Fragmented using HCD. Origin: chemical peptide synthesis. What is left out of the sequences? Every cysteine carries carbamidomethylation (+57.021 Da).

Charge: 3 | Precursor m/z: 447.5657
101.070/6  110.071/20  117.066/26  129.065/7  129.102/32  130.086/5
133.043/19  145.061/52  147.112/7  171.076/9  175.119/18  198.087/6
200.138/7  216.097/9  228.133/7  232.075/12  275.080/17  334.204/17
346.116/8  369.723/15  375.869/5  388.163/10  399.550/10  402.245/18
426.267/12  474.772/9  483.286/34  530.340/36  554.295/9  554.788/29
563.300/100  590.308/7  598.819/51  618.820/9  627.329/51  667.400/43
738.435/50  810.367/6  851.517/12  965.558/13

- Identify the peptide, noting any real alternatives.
  SGACNLAHKNIR
Reliability: firm, 99%

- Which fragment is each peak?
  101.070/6[internal GA-28]  110.071/20[immonium H]  117.066/26[a2]  129.065/7[internal GA]  129.102/32[?]  130.086/5[?]
133.043/19[immonium C(cam)]  145.061/52[b2]  147.112/7[?]  171.076/9[?]  175.119/18[y1]  198.087/6[b3-18]
200.138/7[internal NL-28]  216.097/9[b3]  228.133/7[internal NL]  232.075/12[internal AC]  275.080/17[internal CN]  334.204/17[y5(2+)]
346.116/8[internal ACN]  369.723/15[y6(2+)]  375.869/5[y9(3+)]  388.163/10[internal CNL]  399.550/10[y10(3+)]  402.245/18[y3]
426.267/12[y7(2+)]  474.772/9[y8-17(2+)]  483.286/34[y8(2+)]  530.340/36[y4]  554.295/9[?]  554.788/29[y9-17(2+)]
563.300/100[y9(2+)]  590.308/7[y10-17(2+)]  598.819/51[y10(2+)]  618.820/9[y11-17(2+)]  627.329/51[y11(2+)]  667.400/43[y5]
738.435/50[y6]  810.367/6[?]  851.517/12[y7]  965.558/13[y8]